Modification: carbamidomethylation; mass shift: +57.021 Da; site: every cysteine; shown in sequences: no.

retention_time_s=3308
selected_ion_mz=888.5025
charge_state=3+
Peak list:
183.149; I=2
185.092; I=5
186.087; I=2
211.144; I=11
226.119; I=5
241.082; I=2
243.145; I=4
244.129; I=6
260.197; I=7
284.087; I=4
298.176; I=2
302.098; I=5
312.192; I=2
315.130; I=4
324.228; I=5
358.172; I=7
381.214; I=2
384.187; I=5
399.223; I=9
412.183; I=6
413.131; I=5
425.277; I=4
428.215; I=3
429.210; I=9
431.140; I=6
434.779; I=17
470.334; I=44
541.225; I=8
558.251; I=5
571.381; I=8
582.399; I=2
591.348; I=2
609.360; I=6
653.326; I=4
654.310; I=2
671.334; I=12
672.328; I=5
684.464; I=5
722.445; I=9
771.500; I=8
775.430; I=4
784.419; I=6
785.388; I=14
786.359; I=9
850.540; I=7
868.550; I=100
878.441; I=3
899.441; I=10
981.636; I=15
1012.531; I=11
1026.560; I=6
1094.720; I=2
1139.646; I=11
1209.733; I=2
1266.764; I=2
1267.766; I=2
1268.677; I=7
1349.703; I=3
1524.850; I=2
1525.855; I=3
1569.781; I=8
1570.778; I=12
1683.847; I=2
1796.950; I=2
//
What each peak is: y2+ 260.197 | y4+ 470.334 | y5+ 571.381 | y6+ 684.464 | y7+ 771.500 | y8+ 868.550 | y8++ 434.779 | y9+ 981.636 | y10+ 1094.720 | y11+ 1209.733 | y12+ 1266.764 | y14+ 1524.850 | b3+ 244.129 | b4+ 358.172 | b5+ 429.210 | b6+ 558.251 | b7+ 671.334 | b8+ 784.419 | b10+ 1026.560 | b11+ 1139.646 | b12+ 1268.677 | b15+ 1569.781 | b15++ 785.388 | y8-H2O+ 850.540 | b3-H2O+ 226.119 | b5-NH3+ 412.183 | b6-NH3+ 541.225 | b7-H2O+ 653.326 | b7-NH3+ 654.310 | internal-IP-CO 183.149 | internal-PS 185.092 | internal-NA 186.087 | internal-IP 211.144 | internal-NK 243.145 | internal-EGD-H2O 284.087 | internal-IPS 298.176 | internal-EGD 302.098 | internal-LTP 312.192 | internal-NAE 315.130 | internal-IIP 324.228 | internal-GDII 399.223 | internal-LTPL 425.277 | internal-NAEL 428.215 | internal-EEGD 431.140 | internal-PSLTPL 609.360 | y12+ 13C 1267.766 | y14+ 13C 1525.855 | b15+ 13C 1570.778
Match: SGVNAELINKIEEGDIIPSLTPLIK (secure)
Calculated mass: 2662.4793 Da
Matched intensity: 85%
Bond coverage: 19 of 24
Protein: Helix-turn-helix domain-containing protein (HA285_04210, A0A7J4MVZ3)
Protein positions: 28-52
Observed mass: 2662.486 Da

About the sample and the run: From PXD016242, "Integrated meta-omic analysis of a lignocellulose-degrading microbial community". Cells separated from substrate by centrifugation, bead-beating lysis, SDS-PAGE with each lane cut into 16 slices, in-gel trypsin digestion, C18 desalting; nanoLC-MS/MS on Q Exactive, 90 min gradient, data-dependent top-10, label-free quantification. Sample conditions: organism: SEM1b microbial consortium (Ruminiclostridium thermocellum, Coprothermobacter proteolyticus, Methanothermobacter thermautotrophicus and others); material: cells from culture; medium: spruce cellulose medium; time: 13 h. Protein cleavage by trypsin. Data were collected with HCD fragmentation on Q Exactive.